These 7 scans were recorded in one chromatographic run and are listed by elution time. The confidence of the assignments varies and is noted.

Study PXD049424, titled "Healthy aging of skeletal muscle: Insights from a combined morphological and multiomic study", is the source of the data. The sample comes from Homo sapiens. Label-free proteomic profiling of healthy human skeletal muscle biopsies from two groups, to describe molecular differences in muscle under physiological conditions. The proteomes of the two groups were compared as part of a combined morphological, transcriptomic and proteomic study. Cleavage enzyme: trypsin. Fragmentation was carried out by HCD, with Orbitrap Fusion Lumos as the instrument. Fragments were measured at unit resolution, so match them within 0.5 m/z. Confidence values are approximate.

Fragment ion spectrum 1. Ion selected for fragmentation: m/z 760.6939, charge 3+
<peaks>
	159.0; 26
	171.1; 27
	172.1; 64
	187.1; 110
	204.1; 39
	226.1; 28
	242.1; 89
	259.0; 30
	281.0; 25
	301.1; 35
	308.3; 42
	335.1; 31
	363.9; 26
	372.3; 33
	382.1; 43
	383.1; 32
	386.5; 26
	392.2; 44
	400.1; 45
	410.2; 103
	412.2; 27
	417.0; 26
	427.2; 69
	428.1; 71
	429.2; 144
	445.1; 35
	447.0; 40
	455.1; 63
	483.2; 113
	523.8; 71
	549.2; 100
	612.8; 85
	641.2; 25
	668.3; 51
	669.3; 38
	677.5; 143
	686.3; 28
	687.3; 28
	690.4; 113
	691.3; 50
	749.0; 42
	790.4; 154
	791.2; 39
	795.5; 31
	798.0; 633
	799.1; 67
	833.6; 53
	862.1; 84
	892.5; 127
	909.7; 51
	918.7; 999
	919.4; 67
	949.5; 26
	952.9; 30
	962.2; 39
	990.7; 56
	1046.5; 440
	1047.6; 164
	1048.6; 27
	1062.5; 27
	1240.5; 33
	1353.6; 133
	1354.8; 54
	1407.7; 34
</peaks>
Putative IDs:
* GENGSP(ox)GAP(ox)GAP(ox)GHPGPP(ox)GPVGPAGK (tentative)
* GENGSP(ox)GAP(ox)GAP(ox)GHPGPPGP(ox)VGPAGK (speculative)
The site of the modification is ambiguous.
Neutral mass: 2279.060 Da
Peak assignments (best match): {"y2": 204.1, "y4": 372.3, "y5": 429.2, "y9": 795.5, "y10": 892.5, "y11": 949.5, "y12": 1046.5, "y12++": 523.8, "y14": 1240.5, "y15": 1353.6, "y15++": 677.5, "y18++": 798.0, "y19++": 833.6, "y20++": 862.1, "y21++": 918.7, "y22++": 962.2, "b2": 187.1, "b3": 301.1, "b5": 445.1, "b8": 686.3, "b13++": 549.2, "y5-NH3": 412.2, "y16-NH3": 1407.7, "b5-H2O": 427.2, "b5-NH3": 428.1, "a2": 159.0, "y15 isotope": 1354.8}

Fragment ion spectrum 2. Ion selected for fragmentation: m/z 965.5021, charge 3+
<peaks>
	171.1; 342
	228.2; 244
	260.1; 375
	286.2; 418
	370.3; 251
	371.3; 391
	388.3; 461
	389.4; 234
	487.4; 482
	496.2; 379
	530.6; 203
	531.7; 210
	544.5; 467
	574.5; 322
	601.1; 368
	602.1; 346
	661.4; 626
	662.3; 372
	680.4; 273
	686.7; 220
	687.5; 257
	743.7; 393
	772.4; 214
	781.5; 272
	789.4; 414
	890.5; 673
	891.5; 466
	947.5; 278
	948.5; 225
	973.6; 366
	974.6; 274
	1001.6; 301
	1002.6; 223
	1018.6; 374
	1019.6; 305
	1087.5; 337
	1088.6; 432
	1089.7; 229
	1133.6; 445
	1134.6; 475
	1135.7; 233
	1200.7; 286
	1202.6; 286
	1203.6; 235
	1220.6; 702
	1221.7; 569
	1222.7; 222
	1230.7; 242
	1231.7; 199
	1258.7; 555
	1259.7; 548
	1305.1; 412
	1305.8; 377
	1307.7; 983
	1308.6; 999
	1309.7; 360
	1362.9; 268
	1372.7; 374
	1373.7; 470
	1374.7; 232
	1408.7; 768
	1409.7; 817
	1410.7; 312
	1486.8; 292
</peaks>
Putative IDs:
* VADPIERPSPPVNLTSSDQTQSSVQLK via the M+1 peak (tentative)
* VADPIERPSPPVN(deam)LTSSDQTQSSVQLK (speculative)
Deamidation and a 13C precursor both add about 1 Da.
Neutral mass: 2893.484 Da (M+1 peak)
Peak assignments (best match): {"y2": 260.1, "y3": 388.3, "y4": 487.4, "y5": 574.5, "y6": 661.4, "y7": 789.4, "y8": 890.5, "y9": 1018.6, "y10": 1133.6, "y11": 1220.6, "y12": 1307.7, "y13": 1408.7, "y24++": 1305.1, "b2": 171.1, "b3": 286.2, "b5": 496.2, "b7": 781.5, "b10++": 531.7, "b12": 1258.7, "b13": 1372.7, "b13++": 686.7, "b14++": 743.7, "y3-H2O": 370.3, "y7-NH3": 772.4, "y11-H2O": 1202.6, "b9-H2O": 947.5, "a12": 1230.7, "y8 isotope": 891.5, "y9 isotope": 1019.6, "y11-H2O isotope": 1203.6, "y11 isotope": 1221.7, "b12 isotope": 1259.7, "y13 isotope": 1409.7}

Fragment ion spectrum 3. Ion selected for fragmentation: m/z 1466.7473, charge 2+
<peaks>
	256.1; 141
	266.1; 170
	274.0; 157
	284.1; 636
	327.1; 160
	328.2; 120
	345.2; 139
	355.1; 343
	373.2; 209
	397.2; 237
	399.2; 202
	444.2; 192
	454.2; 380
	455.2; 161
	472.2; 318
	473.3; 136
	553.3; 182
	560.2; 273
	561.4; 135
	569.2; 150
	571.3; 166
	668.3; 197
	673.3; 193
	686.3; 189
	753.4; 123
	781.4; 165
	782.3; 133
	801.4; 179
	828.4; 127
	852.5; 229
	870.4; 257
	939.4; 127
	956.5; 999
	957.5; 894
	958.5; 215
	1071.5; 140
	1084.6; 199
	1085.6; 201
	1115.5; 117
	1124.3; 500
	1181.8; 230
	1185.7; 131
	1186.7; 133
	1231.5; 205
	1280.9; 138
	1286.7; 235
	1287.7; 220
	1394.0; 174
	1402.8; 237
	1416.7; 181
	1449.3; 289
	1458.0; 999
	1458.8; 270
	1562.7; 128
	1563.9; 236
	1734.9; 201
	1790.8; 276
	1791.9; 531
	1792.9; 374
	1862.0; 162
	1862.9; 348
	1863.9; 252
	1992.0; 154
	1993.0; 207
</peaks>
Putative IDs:
* EGSVVVDLAAEAGGN(deam)FETTKPGELYIHK (fair)
* EGSVVVDLAAEAGGNFETTKPGELYIHK via the M+1 peak (speculative)
Deamidation and a 13C precursor both add about 1 Da.
Organism: Homo sapiens
Neutral mass: 2931.480 Da
Peak assignments (best match): {"y2": 284.1, "y3": 397.2, "y4": 560.2, "y5": 673.3, "y8": 956.5, "y9": 1084.6, "y10": 1185.7, "y11": 1286.7, "y13": 1562.7, "y15": 1734.9, "y16": 1791.9, "y17": 1862.9, "y18": 1992.0, "y21++": 1124.3, "y22++": 1181.8, "y24++": 1280.9, "b3": 274.0, "b4": 373.2, "b5": 472.2, "b6": 571.3, "b7": 686.3, "b9": 870.4, "y2-H2O": 266.1, "y8-NH3": 939.4, "b3-H2O": 256.1, "b4-H2O": 355.1, "b5-H2O": 454.2, "b6-H2O": 553.3, "b7-H2O": 668.3, "b8-H2O": 781.4, "b9-H2O": 852.5, "a4": 345.2, "a5": 444.2, "precursor-H2O++": 1458.0, "b5-H2O isotope": 455.2, "b5 isotope": 473.3, "y4 isotope": 561.4, "y11 isotope": 1287.7, "y16 isotope": 1792.9, "y17 isotope": 1863.9, "y18 isotope": 1993.0}

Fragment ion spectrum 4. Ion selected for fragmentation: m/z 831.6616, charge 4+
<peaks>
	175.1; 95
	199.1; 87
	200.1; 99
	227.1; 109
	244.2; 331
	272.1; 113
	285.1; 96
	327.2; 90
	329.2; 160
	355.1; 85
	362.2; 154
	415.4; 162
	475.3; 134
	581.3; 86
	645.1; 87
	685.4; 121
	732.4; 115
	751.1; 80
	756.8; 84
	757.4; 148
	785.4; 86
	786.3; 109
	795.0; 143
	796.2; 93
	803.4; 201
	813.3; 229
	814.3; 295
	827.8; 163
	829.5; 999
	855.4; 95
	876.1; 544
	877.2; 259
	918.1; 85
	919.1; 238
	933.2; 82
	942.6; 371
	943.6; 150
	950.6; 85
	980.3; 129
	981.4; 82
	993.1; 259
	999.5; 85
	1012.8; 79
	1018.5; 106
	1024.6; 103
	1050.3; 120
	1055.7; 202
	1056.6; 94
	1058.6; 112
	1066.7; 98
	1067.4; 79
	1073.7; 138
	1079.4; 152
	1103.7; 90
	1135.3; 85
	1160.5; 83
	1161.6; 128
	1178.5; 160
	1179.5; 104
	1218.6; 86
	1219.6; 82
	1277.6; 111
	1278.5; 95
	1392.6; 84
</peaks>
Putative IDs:
* C(cam)Q(-nh3)GGNNAGHTVVVDGKEYDFHLLPSGIINTK (tentative)
* C(cam)QGGN(-nh3)NAGHTVVVDGKEYDFHLLPSGIINTK (speculative)
* C(cam)QGGNN(-nh3)AGHTVVVDGKEYDFHLLPSGIINTK (speculative)
The site of the modification is ambiguous.
Neutral mass: 3322.617 Da
Peak assignments (best match): {"y3": 362.2, "y4": 475.3, "y7": 732.4, "y8": 829.5, "y8++": 415.4, "y9": 942.6, "y10": 1055.7, "y19++": 1073.7, "y28+++": 999.5, "y29+++": 1018.5, "b2": 272.1, "b3": 329.2, "b7": 685.4, "b11": 1079.4, "b12": 1178.5, "b13": 1277.6, "b14": 1392.6, "b19++": 993.1, "b20++": 1066.7, "b21++": 1135.3, "b22+++": 795.0, "b12-H2O": 1160.5, "a2": 244.2, "b10 or y27+++": 980.3, "y9 isotope": 943.6, "y10 isotope": 1056.6, "b12 isotope": 1179.5, "b13 isotope": 1278.5}

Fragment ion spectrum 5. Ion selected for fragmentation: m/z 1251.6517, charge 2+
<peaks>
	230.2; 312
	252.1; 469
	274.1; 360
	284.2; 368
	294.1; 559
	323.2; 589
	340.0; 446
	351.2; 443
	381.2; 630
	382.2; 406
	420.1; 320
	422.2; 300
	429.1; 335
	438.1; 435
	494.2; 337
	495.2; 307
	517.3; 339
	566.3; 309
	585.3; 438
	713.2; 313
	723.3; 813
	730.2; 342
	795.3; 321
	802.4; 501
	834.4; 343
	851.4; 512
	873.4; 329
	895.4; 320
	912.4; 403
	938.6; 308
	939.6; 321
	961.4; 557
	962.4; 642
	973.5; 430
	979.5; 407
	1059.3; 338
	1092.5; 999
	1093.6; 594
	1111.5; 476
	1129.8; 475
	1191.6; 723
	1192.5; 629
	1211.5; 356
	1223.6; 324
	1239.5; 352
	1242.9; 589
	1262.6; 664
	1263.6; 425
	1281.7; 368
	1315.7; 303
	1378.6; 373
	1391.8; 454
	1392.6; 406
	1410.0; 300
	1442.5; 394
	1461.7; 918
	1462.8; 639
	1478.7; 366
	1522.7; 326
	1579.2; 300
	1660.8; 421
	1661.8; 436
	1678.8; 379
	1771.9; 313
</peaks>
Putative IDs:
* GPPVSFQQAQAQAVLQQTQLSM(ox)K via the M+1 peak (firm)
PTMs: oxidation on M22
Calculated mass: 2500.2744 Da
Backbone bonds with an ion: 18 of 22
Organism: Homo sapiens
Neutral mass: 2501.289 Da (M+1 peak)
Stretches of unproven order: G1-P3, T18-Q19, M22-K23
Peak assignments: {"y2": 294.1, "y3": 381.2, "y4": 494.2, "y6": 723.3, "y7": 851.4, "y8": 979.5, "y9": 1092.5, "y10": 1191.6, "y11": 1262.6, "y13": 1461.7, "y14++": 795.3, "y15": 1660.8, "b3": 252.1, "b4": 351.2, "b5": 438.1, "b6": 585.3, "b7": 713.2, "b9": 912.4, "b11": 1111.5, "b12": 1239.5, "b15": 1522.7, "a4": 323.2, "b9-NH3 or y16++": 895.4, "y9 isotope": 1093.6, "y10 isotope": 1192.5, "y11 isotope": 1263.6, "y13 isotope": 1462.8, "y15 isotope": 1661.8}

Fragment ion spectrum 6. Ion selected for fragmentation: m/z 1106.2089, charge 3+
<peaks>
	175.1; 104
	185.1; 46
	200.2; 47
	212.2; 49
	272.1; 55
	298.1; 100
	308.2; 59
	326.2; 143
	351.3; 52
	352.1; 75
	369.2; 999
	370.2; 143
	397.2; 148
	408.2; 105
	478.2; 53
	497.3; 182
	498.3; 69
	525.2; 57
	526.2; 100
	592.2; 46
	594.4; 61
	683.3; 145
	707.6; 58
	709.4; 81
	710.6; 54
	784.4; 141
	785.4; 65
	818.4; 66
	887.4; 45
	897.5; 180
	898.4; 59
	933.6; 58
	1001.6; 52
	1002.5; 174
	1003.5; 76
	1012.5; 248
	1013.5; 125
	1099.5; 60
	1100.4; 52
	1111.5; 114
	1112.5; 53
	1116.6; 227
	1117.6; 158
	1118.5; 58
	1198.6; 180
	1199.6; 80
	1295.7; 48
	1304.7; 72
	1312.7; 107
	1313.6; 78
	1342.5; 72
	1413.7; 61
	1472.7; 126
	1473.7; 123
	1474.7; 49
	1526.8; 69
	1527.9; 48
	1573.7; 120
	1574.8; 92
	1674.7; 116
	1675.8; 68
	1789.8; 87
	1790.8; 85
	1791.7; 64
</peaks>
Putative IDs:
* DPIAKPSPPVNPEAIDTTC(cam)N(deam)SVDLTWQPPR (fair)
* DPIAKPSPPVN(deam)PEAIDTTC(cam)NSVDLTWQPPR (speculative)
* DPIAKPSPPVNPEAIDTTC(cam)NSVDLTWQPPR via the M+1 peak (speculative)
Organism: Homo sapiens
Neutral mass: 3315.605 Da
Peak assignments (best match): {"y1": 175.1, "y2": 272.1, "y3": 369.2, "y4": 497.3, "y5": 683.3, "y6": 784.4, "y7": 897.5, "y8": 1012.5, "y9": 1111.5, "y10": 1198.6, "y13": 1574.8, "y23++": 1304.7, "b3": 326.2, "b4": 397.2, "b5": 525.2, "b7": 709.4, "b11": 1116.6, "b14": 1413.7, "b14++": 707.6, "b15": 1526.8, "y3-H2O": 351.3, "y3-NH3": 352.1, "b3-H2O": 308.2, "a6": 594.4, "b10 or b19++": 1002.5, "y3 isotope": 370.2, "y4 isotope": 498.3, "y6 isotope": 785.4, "y7 isotope": 898.4, "y8 isotope": 1013.5, "y9 isotope": 1112.5, "b11 isotope": 1117.6, "y10 isotope": 1199.6, "b15 isotope": 1527.9}

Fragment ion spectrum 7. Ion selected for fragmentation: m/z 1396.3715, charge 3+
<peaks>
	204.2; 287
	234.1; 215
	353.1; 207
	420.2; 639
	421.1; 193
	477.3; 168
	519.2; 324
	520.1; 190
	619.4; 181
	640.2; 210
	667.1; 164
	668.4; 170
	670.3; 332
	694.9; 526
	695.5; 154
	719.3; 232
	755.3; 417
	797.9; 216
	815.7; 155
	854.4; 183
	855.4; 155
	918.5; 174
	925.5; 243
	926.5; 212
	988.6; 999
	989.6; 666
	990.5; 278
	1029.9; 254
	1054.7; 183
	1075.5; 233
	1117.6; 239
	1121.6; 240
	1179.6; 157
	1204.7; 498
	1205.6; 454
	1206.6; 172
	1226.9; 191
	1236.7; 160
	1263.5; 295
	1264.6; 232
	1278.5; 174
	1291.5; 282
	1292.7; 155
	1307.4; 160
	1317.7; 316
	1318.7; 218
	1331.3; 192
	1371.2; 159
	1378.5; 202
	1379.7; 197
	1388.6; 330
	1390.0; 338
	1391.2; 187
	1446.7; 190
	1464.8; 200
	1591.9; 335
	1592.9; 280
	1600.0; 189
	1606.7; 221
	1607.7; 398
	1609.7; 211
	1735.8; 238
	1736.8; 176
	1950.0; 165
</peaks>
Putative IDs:
* APQPVFREPLQSLQAEEGSTATLQC(cam)ELSEPTATVVWSK via the M+2 peak (fair)
* APQ(deam)PVFREPLQSLQAEEGSTATLQC(cam)ELSEPTATVVWSK via the M+1 peak (speculative)
* APQPVFREPLQSLQAEEGSTATLQ(deam)C(cam)ELSEPTATVVWSK via the M+1 peak (speculative)
Deamidation and a 13C precursor both add about 1 Da.
Organism: Homo sapiens
Neutral mass: 4186.093 Da (M+2 peak)
Peak assignments (best match): {"y2": 234.1, "y3": 420.2, "y4": 519.2, "y6": 719.3, "y9": 988.6, "y10": 1117.6, "y11": 1204.7, "y12": 1317.7, "y13": 1446.7, "y14": 1606.7, "b6": 640.2, "b8": 925.5, "b11": 1263.5, "b14": 1591.9, "a18": 1950.0, "precursor-H2O+++": 1390.0, "y3 isotope": 421.1, "y9 isotope": 989.6, "y11 isotope": 1205.6, "b11 isotope": 1264.6, "y12 isotope": 1318.7, "b14 isotope": 1592.9}